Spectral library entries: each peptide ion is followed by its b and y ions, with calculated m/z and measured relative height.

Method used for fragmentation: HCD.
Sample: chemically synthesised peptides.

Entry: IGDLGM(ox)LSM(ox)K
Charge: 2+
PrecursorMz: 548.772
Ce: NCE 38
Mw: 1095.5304
mz_array: [147.113,171.113,286.140,294.148,381.180,399.224,494.264,603.281,641.300,698.321,811.405,926.432,983.454]
intensity_array: [314,374,1000,209,420,27,204,75,74,447,137,100,345]
ann: ["y1","b2","b3","y2","y3","b4","y4","b6","y5","y6","y7","y8","y9"]

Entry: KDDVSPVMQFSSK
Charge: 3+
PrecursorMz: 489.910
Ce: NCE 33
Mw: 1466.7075
mz_array: [147.113,161.092,234.145,244.129,273.132,298.656,321.177,321.658,359.156,364.176,458.225,462.236,468.245,545.257,555.287,596.304,642.309,727.344,741.378,826.413,872.418,923.466,1000.477,1010.498]
intensity_array: [138,4,182,94,26,26,314,64,68,38,170,128,482,909,18,344,146,1000,396,141,38,56,11,5]
ann: ["y1","y3(2+)","y2","b2","b5(2+)","y5(2+)","y3","b6(2+)","b3","y6(2+)","b4","y8(2+)","y4","b5","y10(2+)","y5","b6","y6","b7","y7","b8","y8","b9","y9"]

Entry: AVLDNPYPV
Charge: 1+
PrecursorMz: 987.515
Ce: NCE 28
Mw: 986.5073
mz_array: [171.113,215.139,284.197,378.202,399.224,475.255,513.267,589.298,610.320,704.325,773.383,817.409,870.436]
intensity_array: [73,1000,60,71,74,409,331,68,265,7,308,20,15]
ann: ["b2","y2","b3","y3","b4","y4","b5","y5","b6","y6","b7","y7","b8"]

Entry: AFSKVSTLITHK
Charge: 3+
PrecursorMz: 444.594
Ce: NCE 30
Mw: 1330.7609
mz_array: [147.113,219.113,249.655,284.172,306.145,306.197,356.721,385.219,434.240,449.771,498.303,513.819,533.308,557.335,611.388,620.340,630.869,712.435,721.388,799.467,834.472,898.536]
intensity_array: [232,326,107,583,30,73,25,950,45,55,1000,183,162,590,386,77,277,177,247,730,104,720]
ann: ["y1","b2","y4(2+)","y2","b3","y5(2+)","y6(2+)","y3","b4","y8(2+)","y4","y9(2+)","b5","y10(2+)","y5","b6","y11(2+)","y6","b7","y7","b8","y8"]

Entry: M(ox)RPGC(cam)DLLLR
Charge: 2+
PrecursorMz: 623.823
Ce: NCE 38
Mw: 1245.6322
mz_array: [175.119,288.203,304.144,367.141,395.218,401.287,423.683,472.255,480.225,514.371,550.306,629.398,733.276,789.429,943.503,959.444,1072.528]
intensity_array: [590,48,48,29,10,51,26,359,8,540,179,55,172,68,1000,52,16]
ann: ["y1","y2","b2","b6(2+)","y6(2+)","y3","b7(2+)","y8(2+)","b8(2+)","y4","y9(2+)","y5","b6","y6","y8","b8","b9"]

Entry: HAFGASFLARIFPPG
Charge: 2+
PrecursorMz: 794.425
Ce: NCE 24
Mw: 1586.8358
mz_array: [173.092,209.103,270.145,356.172,413.193,417.213,484.230,529.780,571.262,586.322,659.856,686.398,708.383,718.331,756.909,757.436,831.415,870.520,902.452,1017.588,1104.620,1171.637,1175.657,1232.679,1318.705,1379.747,1450.784]
intensity_array: [52,597,1000,110,29,65,97,34,38,47,396,37,317,37,45,73,33,45,32,59,134,85,36,207,671,452,104]
ann: ["y2","b2","y3","b3","b4","y4","b5","b10(2+)","b6","b11(2+)","b12(2+)","y6","b13(2+)","b7","b14(2+)","y7","b8","y8","b9","y9","y10","b11","y11","y12","b12","y13","y14"]

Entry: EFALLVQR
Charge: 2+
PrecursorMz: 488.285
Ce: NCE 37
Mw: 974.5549
mz_array: [175.119,277.118,303.178,348.155,402.246,515.330,628.414,699.451,846.520]
intensity_array: [377,188,227,71,687,1000,496,718,30]
ann: ["y1","b2","y2","b3","y3","y4","y5","y6","y7"]